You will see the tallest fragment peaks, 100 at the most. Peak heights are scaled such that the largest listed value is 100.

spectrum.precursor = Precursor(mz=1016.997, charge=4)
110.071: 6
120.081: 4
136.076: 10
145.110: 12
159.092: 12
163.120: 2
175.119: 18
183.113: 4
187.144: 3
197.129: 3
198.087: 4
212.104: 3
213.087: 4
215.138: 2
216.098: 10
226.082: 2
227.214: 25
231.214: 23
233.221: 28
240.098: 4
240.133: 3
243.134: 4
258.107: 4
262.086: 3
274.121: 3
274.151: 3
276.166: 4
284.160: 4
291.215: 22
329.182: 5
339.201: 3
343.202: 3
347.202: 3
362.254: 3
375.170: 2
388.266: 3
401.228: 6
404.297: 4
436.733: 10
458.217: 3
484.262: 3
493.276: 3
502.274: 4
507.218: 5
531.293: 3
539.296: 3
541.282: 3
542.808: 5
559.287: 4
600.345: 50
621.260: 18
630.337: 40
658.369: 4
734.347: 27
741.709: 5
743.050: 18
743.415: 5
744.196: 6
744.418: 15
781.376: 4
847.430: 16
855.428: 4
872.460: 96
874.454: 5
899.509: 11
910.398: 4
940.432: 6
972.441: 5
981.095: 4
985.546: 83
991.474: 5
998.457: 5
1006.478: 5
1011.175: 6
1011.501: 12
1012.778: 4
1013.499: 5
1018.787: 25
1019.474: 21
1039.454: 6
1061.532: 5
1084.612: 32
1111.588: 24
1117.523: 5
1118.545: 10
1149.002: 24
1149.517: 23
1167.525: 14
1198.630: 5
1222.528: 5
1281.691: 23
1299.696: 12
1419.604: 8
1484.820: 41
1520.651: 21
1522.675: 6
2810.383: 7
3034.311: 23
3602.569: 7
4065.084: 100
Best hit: (itraq4)-QQTQLELVNTLEQVGVTC(cam)IM(ox)VTHDQEEAMTMATR
Conf.: secure, 99%
Modified residues: an iTRAQ 4-plex tag on the N-terminus, carbamidomethylation on C18 and oxidation on M20 | Share of listed intensity explained: 38% | Backbone bonds with an ion: 19 of 33 | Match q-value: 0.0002 | Residues the ladder does not order: Q1-Q2, N9-T10, L11-V14, G15-C18, I19-V21, H23-D24, A28-M31
Identified fragments: 110.07 [imm. H], 145.11 [tag ion], 175.12 [y1], 276.17 [y2], 329.18 [int. NTL], 347.20 [y3], 375.17 [int. TC(cam)I], 401.23 [b2], 484.26 [b3-H2O], 502.27 [b3], 630.34 [b4], 743.42 [b5], 781.38 [y7], 855.43 [b6-NH3], 872.46 [b6], 910.40 [y8], 940.43 [y16++], 985.55 [b7], 1039.45 [y9], 1084.61 [b8], 1149.00 [y20++], 1149.52 [y10-H2O], 1167.53 [y10], 1281.69 [b10-H2O], 1299.70 [b10], 1419.60 [y12], 1520.65 [y13]

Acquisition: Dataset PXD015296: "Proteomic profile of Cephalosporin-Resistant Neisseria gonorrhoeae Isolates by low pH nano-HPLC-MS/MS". Sample organism: Neisseria gonorrhoeae. Recorded for this sample: material: cells; medium: GC agar; time: 20 h growth; extract: whole-cell lysate, tryptic peptides; itraq channels: reference strain ATCC 49226 (114) and three cephalosporin-resistant clinical isolates (115, 116, 117). Protein cleavage by trypsin. The data come from Q Exactive.